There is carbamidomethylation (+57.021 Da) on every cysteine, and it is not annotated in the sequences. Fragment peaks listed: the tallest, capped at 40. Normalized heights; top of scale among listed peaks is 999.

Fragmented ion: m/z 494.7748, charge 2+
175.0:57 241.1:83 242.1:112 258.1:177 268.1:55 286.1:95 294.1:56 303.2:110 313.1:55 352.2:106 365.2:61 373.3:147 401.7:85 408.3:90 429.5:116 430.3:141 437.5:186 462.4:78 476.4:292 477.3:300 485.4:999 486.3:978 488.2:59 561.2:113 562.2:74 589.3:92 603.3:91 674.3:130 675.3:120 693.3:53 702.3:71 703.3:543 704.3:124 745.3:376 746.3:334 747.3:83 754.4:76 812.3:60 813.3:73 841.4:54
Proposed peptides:
1. WVNSHLAR[Label:13C(6)] (confidence 95%)
Theoretical neutral mass: 987.5346 Da | Cleavages seen: 4 of 7
What each peak is:
175.0 57 ?
241.1 83 ?
242.1 112 ?
258.1 177 a2+
268.1 55 b2-H2O+
286.1 95 b2+
294.1 56 ?
303.2 110 ?
313.1 55 ?
352.2 106 y6++
365.2 61 y3+
373.3 147 ?
401.7 85 y7++
408.3 90 ?
429.5 116 ?
430.3 141 ?
437.5 186 ?
462.4 78 ?
476.4 292 ?
477.3 300 ?
485.4 999 precursor-H2O++
486.3 978 ?
488.2 59 ?
561.2 113 ?
562.2 74 ?
589.3 92 y5+
603.3 91 ?
674.3 130 ?
675.3 120 ?
693.3 53 ?
702.3 71 ?
703.3 543 y6+
704.3 124 y6+ isotope
745.3 376 ?
746.3 334 ?
747.3 83 ?
754.4 76 ?
812.3 60 ?
813.3 73 ?
841.4 54 ?

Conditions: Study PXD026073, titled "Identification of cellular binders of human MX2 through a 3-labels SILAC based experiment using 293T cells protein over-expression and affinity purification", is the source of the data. Organism of origin: Homo sapiens. Conditions of this sample: strain: 293T; material: cell lysate; extract: streptavidin affinity purification. Digestion of the proteins employed trypsin. Recorded on LTQ Orbitrap Velos. Fragment masses are of low resolution, good to about 0.5 m/z.